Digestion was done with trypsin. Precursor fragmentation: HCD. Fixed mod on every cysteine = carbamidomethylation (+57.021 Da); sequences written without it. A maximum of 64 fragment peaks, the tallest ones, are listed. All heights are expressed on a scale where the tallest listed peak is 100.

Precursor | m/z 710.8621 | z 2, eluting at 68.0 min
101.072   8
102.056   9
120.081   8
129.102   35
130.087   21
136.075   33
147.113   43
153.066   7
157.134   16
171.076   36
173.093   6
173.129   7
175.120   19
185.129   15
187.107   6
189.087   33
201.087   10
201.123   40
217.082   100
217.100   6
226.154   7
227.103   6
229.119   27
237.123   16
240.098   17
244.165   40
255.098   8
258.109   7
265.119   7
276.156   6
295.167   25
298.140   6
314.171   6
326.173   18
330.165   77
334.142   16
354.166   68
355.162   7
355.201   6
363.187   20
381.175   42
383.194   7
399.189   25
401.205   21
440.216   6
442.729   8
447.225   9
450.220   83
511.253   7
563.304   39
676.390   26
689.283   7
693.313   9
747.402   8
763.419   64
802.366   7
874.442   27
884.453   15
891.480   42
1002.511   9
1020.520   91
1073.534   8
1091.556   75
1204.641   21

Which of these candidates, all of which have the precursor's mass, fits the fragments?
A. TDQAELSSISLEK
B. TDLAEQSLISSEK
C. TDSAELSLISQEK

Option B. Matching b and y ions: 6 for A, 14 for B and 4 for C.

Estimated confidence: near certain
Explained peaks: 147.113 (y1 +K), 276.156 (y2 +E), 363.187 (y3 +S), 450.220 (y4 +S), 563.304 (y5 +I), 676.390 (y6 +L), 763.419 (y7 +S), 891.480 (y8 +Q), 1020.520 (y9 +E), 1091.556 (y10 +A), 1204.641 (y11 +L), 217.082 (b2 +TD), 330.165 (b3 +L), 401.205 (b4 +A), 129.102 (y1-H2O), 130.087 (y1-NH3), 1002.511 (y9-H2O), 383.194 (b4-H2O), 189.087 (a2), 157.134 (internal-LA-CO), 173.093 (internal-AE-CO), 173.129 (internal-SL-CO), 185.129 (internal-LA), 201.087 (internal-AE), 201.123 (internal-SL), 229.119 (internal-DL), 240.098 (internal-EQ-H2O), 258.109 (internal-EQ), 314.171 (internal-LAE), 101.072 (immonium Q), 102.056 (immonium E)